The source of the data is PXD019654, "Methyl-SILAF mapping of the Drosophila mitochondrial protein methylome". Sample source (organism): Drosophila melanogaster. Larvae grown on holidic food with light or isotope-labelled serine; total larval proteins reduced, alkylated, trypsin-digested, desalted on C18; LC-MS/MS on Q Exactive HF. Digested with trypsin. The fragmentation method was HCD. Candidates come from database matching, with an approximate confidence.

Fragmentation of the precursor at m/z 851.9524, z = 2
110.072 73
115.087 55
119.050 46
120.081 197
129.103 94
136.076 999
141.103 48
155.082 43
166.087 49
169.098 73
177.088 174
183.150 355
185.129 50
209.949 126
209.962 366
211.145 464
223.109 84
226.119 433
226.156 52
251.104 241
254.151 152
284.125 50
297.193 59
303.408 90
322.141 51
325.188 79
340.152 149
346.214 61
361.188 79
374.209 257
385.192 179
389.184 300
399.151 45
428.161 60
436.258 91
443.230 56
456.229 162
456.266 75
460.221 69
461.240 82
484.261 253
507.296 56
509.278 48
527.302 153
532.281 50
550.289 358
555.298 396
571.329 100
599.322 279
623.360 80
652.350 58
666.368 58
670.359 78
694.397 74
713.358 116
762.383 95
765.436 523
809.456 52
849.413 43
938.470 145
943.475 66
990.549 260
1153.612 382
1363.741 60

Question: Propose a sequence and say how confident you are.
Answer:
#1 APGVMVPIPQYPLYSA	99%

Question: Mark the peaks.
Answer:
immonium Y 136.076
a2 141.103
int(PG) 155.082
b2 169.098
y2 177.088
int(PI-CO) 183.150
int(PI) 211.145
int(YS-CO) 223.109
b3 226.119
int(YS) 251.104
int(PGV) 254.151
a4 297.193
y3-H2O 322.141
b4 325.188
y3 340.152
int(YPL) 374.209
int(PGVM) 385.192
int(PQY) 389.184
int(PIPQ) 436.258
b5 456.229
int(PLYS) 461.240
int(PGVMV) 484.261
a6 527.302
y5-H2O 532.281
y5 550.289
b6 555.298
int(PIPQY) 599.322
b7 652.350
y6 713.358
int(PQYPLY) 762.383
b8 765.436
y8 938.470
b10 990.549
b11 1153.612
b13 1363.741

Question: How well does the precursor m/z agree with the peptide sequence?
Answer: The expected m/z is 851.9473, making the error +6.0 ppm.

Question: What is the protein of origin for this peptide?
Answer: alanine transaminase (Alat, Q9VYD9), residues 259 to 274.

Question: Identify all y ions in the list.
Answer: y2, y3, y5, y6 and y8.